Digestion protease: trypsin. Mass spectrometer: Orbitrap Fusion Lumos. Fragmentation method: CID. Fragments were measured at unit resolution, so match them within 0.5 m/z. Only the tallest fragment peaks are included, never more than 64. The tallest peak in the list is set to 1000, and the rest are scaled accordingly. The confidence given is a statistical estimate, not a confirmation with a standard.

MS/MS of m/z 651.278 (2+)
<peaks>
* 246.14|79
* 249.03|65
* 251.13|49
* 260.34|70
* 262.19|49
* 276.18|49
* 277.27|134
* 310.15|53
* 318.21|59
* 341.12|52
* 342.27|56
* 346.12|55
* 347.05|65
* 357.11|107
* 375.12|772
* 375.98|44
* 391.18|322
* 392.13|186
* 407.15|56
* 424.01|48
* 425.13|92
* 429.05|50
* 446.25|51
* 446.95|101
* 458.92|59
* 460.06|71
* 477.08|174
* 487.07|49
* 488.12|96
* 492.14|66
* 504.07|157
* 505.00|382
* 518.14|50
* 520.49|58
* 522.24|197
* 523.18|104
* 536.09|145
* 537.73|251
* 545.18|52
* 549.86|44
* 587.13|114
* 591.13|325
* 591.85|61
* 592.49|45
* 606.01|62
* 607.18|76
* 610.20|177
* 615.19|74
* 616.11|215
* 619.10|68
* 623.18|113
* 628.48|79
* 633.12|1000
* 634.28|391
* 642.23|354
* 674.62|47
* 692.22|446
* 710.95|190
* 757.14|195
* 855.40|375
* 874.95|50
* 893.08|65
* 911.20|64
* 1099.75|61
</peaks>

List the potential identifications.
SDDEYTSLSER (confident)

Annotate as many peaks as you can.
y3 391.18
b4-H2O 429.05
b4 446.95
y4-NH3 487.07
y4 504.07
y5 591.13
b5 610.20
precursor-H2O^2 642.23
y6 692.22
b6 710.95
y7 855.40
b8-H2O 893.08
b8 911.20

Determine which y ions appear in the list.
y3, y4, y5, y6 and y7.

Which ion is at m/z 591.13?
The m/z 591.13 peak is y5, meaning the last 5 residues (SLSER), charge 1+.